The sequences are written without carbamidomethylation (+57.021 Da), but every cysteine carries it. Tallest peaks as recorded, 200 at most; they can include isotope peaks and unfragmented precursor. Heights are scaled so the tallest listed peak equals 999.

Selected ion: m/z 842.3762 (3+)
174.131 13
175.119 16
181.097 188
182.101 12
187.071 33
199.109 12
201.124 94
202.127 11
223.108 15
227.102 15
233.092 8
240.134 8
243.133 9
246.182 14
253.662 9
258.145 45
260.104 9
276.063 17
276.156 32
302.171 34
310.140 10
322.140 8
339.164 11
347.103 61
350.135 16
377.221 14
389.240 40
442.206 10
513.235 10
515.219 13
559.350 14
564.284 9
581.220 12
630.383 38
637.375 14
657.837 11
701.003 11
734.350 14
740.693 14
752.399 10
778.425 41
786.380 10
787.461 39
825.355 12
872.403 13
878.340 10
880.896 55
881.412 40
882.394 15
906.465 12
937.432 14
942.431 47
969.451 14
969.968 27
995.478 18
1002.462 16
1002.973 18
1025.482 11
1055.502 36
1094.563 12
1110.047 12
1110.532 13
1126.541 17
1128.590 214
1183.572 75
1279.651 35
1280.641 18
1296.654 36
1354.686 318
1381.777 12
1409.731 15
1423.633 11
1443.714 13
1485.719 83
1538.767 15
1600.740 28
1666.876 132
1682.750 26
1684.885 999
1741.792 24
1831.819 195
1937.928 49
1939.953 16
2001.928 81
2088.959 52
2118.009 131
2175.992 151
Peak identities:
y1	175.119
y6	787.461
y9	1128.590
y11	1354.686
y12	1485.719
y13	1600.740
y14++	880.896
y15	1831.819
y17	2001.928
y18	2088.959
y19	2175.992
b2	187.071
b3	350.135
b6	581.220
a3	322.140
int SGI-H2O	240.134
int SGI	258.145
int ACD	347.103
Candidate peptides:
  DAYSSGIACDMPEPEDKEELIR | almost certain, 99%
Error: -1.2 ppm; Protein's organism: Nematostella vectensis; Measured neutral mass: 2524.107 Da; Order not shown by the fragments: D1-A2, P12-E13, P14-D16, K17-I21

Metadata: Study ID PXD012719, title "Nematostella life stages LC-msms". The sample derives from Nematostella vectensis. Digestion protease: trypsin. Spectra were acquired on Q Exactive. The peak lists were processed by MaxQuant, which moves fragments of known charge to their 1+ m/z.